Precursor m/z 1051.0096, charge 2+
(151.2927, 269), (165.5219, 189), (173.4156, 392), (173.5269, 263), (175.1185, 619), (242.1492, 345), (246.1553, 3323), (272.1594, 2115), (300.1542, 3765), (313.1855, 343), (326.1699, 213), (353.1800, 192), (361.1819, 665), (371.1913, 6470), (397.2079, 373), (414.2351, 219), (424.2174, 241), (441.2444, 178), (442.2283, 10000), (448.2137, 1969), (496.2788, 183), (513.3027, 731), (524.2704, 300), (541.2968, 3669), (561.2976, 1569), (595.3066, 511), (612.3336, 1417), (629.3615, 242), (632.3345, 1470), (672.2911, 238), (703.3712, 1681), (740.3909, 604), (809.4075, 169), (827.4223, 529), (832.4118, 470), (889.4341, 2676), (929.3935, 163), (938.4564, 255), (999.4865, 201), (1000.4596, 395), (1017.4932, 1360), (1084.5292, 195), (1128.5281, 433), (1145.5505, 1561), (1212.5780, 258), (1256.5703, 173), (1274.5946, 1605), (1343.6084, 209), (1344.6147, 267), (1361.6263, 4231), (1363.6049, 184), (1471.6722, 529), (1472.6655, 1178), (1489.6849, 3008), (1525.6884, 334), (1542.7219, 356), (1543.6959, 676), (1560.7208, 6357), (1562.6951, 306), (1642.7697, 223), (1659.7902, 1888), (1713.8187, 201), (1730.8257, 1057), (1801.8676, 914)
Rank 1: LE(+57.02)AAVAQSEQQGEAALSDAR (confidence 40%) / (+57.02)-LEAAVAQSEQQGEAALSDAR (confidence 30%) / anything else (confidence 30%)
Positional isomers that this scan does not fully resolve.
Neutral mass: 2100.005 Da
Fragment annotation, taking the likeliest candidate:
y1	175.1185
internal AAV	242.1492
y2	246.1553
a2	272.1594
b2	300.1542
internal AAVA	313.1855
b3-H2O	353.1800
y3	361.1819
b3	371.1913
a4	414.2351
b4-H2O	424.2174
b4	442.2283
y4	448.2137
a5	513.3027
b5	541.2968
y5	561.2976
b6	612.3336
y6	632.3345
y7	703.3712
b7	740.3909
b8-H2O	809.4075
b8	827.4223
y8	832.4118
y9	889.4341
b9-H2O	938.4564
y10-H2O	999.4865
y10-NH3	1000.4596
y10	1017.4932
b10	1084.5292
y11-NH3	1128.5281
y11	1145.5505
b11	1212.5780
y12	1274.5946
y13-H2O	1343.6084
y13-H2O 13C	1344.6147
y13	1361.6263
y14-H2O	1471.6722
y14-NH3	1472.6655
y14	1489.6849
y15-H2O	1542.7219
y15-NH3	1543.6959
y15	1560.7208
y16-NH3	1642.7697
y16	1659.7902
y17	1730.8257
y18	1801.8676

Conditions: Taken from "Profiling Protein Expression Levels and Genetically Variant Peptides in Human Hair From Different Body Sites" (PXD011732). Species of origin: Homo sapiens. The sample was digested using trypsin. Spectra from Q Exactive, fragmentation method HCD.